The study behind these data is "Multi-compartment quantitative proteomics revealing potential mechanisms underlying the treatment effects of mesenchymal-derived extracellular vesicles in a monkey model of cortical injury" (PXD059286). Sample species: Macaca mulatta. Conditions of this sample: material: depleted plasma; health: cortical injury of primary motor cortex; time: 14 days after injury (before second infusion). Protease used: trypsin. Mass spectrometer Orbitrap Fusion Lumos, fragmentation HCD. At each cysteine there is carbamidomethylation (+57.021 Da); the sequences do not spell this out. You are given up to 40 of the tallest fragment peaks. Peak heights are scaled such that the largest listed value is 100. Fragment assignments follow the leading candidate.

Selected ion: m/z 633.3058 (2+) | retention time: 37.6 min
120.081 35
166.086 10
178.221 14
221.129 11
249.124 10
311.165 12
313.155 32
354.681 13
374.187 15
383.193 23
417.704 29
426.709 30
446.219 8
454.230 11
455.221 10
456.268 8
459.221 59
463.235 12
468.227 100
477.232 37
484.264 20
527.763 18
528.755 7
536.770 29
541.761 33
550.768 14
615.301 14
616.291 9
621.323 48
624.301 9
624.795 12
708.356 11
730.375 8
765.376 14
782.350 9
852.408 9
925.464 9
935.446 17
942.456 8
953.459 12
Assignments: 166.086 y1 +F, 313.155 y2 +F, 782.350 y7, 484.264 b4, 621.323 b5 +H, 311.165 b5++, 708.356 b6 +S, 354.681 b6++, 765.376 b7 +G, 383.193 b7++, 852.408 b8 +S, 426.709 b8++, 953.459 b9 +T, 477.232 b9++, 550.768 b10++ +F, 374.187 b7-H2O++, 417.704 b8-H2O++, 935.446 b9-H2O, 468.227 b9-H2O++, 541.761 b10-H2O++, 456.268 a4, 925.464 a9, 624.301 prec-H2O++, 624.795 prec-NH3++, 221.129 TF-CO internal, 249.124 TF internal, 120.081 Imm-F
Rank 1: NRNVHSGSTFF
Certainty: very high
Other candidates: none
Calculated mass: 1264.5949 Da
Explained intensity: 74%
Backbone bonds with an ion: 7 of 10
Specificity: one end was not made by the enzyme